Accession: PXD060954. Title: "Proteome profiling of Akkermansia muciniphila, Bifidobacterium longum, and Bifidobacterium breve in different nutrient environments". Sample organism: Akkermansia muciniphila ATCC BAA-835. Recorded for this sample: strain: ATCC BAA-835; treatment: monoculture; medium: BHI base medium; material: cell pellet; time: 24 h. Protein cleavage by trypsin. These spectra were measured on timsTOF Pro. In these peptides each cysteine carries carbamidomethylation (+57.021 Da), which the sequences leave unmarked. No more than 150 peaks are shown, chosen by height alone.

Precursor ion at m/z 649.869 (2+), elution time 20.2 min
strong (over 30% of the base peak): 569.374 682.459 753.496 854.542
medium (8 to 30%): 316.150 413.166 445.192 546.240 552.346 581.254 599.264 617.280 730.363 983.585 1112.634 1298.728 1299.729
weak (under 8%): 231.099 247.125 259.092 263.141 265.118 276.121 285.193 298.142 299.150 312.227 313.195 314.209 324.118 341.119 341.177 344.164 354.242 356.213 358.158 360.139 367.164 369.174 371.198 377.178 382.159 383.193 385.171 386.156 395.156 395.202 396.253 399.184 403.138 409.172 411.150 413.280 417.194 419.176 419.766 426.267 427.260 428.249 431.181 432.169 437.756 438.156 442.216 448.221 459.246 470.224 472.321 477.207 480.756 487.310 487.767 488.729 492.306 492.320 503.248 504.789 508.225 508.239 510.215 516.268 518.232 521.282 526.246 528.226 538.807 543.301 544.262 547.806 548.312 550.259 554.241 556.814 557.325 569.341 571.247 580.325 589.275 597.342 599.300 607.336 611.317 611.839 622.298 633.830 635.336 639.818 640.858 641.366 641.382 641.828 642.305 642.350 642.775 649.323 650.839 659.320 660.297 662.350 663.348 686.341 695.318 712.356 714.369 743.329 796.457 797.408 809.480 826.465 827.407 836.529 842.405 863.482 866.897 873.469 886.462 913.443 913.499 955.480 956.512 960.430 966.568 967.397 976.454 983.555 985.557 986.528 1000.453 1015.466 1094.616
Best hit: SVEETALPLLAR - almost certain
Mods: none | Elemental formula: C57H99N15O19 | Calculated mass: 1297.7242 Da | Matched intensity: 61% | Bonds covered: 7 of 11 | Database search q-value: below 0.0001 | Protein: Meso-diaminopimelate D-dehydrogenase (Amuc_0581, B2UPE1) | Order not fixed by the main ion series: S1-V2, L9-R12
Matched peaks: 231.099 is internal ET, 259.092 is internal EE, 298.142 is b3-H2O, 316.150 is b3, 358.158 is internal VEE, 360.139 is internal EET, 417.194 is a4, 445.192 is b4, 472.321 is y4, 528.226 is b5-H2O, 546.240 is b5, 547.806 is y10-H2O++, 548.312 is y10-H2O++ isotope, 552.346 is y5-NH3, 556.814 is y10++, 569.374 is y5, 597.342 is y11-H2O++, 599.264 is b6-H2O, 617.280 is b6, 640.858 is parent-H2O++, 682.459 is y6, 712.356 is b7-H2O, 730.363 is b7, 753.496 is y7, 827.407 is b8, 836.529 is y8-H2O, 854.542 is y8, 966.568 is y9-NH3, 983.585 is y9, 1094.616 is y10-H2O, 1112.634 is y10, 1298.728 is parent, 1299.729 is parent isotope